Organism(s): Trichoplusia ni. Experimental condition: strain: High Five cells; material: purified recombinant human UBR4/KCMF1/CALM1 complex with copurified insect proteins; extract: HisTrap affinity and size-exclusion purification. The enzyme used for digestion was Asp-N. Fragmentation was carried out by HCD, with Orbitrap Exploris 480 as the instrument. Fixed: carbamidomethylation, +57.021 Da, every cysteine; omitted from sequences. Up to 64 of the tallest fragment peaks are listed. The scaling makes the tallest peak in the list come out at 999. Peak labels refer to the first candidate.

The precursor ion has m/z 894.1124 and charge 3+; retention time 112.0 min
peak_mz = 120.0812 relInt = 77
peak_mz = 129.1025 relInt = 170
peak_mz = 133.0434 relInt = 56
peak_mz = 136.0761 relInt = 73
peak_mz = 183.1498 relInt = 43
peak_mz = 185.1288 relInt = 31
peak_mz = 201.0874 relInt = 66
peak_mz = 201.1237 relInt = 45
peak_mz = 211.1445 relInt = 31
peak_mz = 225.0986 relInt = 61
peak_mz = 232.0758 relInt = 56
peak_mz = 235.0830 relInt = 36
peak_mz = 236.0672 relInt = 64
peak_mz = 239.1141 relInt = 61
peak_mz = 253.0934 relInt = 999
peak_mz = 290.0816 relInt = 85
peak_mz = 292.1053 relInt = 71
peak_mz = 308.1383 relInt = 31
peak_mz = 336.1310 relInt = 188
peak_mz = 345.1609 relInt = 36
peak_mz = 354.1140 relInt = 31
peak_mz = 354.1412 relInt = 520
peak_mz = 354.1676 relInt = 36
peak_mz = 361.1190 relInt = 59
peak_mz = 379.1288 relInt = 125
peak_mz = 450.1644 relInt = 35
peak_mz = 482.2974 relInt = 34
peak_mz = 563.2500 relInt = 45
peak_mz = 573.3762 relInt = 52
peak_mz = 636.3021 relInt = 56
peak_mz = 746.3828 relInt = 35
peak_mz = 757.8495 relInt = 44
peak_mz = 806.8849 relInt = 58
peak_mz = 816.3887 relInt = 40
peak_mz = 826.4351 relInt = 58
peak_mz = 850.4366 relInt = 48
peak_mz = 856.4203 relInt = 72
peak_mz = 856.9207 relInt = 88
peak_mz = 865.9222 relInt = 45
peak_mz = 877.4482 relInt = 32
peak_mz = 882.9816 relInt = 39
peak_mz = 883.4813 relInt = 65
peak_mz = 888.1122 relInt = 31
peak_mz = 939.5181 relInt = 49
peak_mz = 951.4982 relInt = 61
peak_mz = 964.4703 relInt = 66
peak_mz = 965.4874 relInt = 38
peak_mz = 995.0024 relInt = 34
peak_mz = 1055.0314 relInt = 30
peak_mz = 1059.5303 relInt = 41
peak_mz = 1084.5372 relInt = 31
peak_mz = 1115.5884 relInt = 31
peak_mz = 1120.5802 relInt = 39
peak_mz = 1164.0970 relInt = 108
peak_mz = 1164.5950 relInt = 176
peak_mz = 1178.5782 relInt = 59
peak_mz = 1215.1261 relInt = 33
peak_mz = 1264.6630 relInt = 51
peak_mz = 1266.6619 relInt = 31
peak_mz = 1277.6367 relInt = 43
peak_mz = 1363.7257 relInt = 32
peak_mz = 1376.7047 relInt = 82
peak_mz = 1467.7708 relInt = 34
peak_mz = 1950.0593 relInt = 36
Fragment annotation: 379.1288 y3, 450.1644 y4, 563.2500 y5, 951.4982 y8, 1264.6630 y11, 1363.7257 y12, 1164.0970 y22^2+, 253.0934 b2, 354.1412 b3, 201.0874 y2-H2O, 361.1190 y3-H2O, 235.0830 b2-H2O, 336.1310 b3-H2O, 746.3828 b7-H2O, 806.8849 b16-H2O^2+, 856.4203 b17-H2O^2+, 225.0986 a2, 888.1122 precursor-H2O^3+, 183.1498 PL-CO internal, 185.1288 LA internal, 201.1237 LS internal, 211.1445 PL internal, 232.0758 AC internal, 239.1141 HT internal, 290.0816 CE internal, 345.1609 LAC internal, 482.2974 PLSLA internal, 120.0812 immonium F, 133.0434 immonium C(cam), 856.9207 b17-H2O^2+ iso1, 1164.5950 y22^2+ iso1
Assignment: DHTPLSLACAGGHVDVVKFLLACEA
Conf.: good
PTMs: only the fixed ones
Chemical formula: C117H186N32O36S2
Calculated monoisotopic mass: 2679.3149 Da
Precursor error: +0.2 ppm
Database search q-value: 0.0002
Source protein: Ankyrin repeat domain-containing protein 17 isoform X1 (LOC113496677, A0A7E5VUF2)
Neutral mass: 2679.315 Da
Residues the ladder does not order: D1-H2, P4-H13, D15-V17, K18-L20, C23-A25